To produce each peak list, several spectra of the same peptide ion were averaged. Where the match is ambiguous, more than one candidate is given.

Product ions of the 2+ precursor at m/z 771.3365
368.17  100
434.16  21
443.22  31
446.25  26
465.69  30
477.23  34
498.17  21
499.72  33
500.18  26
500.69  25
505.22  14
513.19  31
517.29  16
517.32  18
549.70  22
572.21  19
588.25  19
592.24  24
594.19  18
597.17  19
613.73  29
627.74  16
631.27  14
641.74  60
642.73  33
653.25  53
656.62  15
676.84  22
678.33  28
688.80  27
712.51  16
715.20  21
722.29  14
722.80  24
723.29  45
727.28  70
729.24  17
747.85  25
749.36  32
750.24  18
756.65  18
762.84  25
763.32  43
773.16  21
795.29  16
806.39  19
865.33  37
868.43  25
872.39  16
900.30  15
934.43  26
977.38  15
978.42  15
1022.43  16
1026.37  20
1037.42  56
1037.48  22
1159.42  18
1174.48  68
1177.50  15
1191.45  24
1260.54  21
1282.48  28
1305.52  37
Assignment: VHMHC[Carbamidomethyl]EAC[Carbamidomethyl]AEGIK (high)
Formula: C62H100N20O20S3; Calculated monoisotopic mass: 1540.6585 Da; Explained intensity: 33%; Bonds covered: 7 of 12
Annotation:
mz,ion
368.17,b3
446.25,y4
477.23,a4
498.17,int. HC[Carbamidomethyl]EA
505.22,b4
513.19,b8++
517.29,y5
641.74,b11++
653.25,y11++
865.33,b7
1037.42,y9
1174.48,y10
1282.48,b11
1305.52,y11

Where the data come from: This sample is of Zea mays origin. The peptide ions were fragmented by CID.